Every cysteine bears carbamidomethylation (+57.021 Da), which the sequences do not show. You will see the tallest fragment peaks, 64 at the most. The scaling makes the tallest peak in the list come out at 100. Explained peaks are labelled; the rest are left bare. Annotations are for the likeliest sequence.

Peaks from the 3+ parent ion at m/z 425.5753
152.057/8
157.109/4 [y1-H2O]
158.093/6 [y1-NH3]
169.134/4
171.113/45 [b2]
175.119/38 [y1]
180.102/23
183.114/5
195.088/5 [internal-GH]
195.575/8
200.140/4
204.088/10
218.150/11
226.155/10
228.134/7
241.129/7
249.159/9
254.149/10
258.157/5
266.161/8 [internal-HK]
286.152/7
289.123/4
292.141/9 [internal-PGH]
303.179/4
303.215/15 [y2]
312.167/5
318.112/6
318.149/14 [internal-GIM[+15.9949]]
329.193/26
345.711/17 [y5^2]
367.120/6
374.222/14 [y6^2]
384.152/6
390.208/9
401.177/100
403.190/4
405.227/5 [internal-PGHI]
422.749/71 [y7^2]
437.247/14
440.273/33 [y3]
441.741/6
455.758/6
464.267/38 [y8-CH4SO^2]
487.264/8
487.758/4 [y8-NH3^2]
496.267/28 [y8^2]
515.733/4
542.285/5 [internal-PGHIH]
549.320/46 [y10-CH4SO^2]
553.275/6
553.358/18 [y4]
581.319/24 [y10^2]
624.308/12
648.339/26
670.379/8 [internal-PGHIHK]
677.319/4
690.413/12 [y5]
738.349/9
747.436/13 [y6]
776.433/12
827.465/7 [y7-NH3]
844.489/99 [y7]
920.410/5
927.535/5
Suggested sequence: IGIM[+15.9949]PGHIHKR
Confidence in the match: very high
Explained intensity: 59% | Cleavages seen: 10 of 10 | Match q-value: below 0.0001 | Neutral mass: 1273.704 Da | Residues whose order the peaks leave open: none

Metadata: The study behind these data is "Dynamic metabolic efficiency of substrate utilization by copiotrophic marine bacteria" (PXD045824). Species listed for the study: Alteromonas macleodii and Ruegeria pomeroyi DSS-3. Sample conditions: strain: DSS-3; material: cells; medium: glucose + acetate. The protease here was trypsin. The mass spectrometer was Orbitrap Fusion.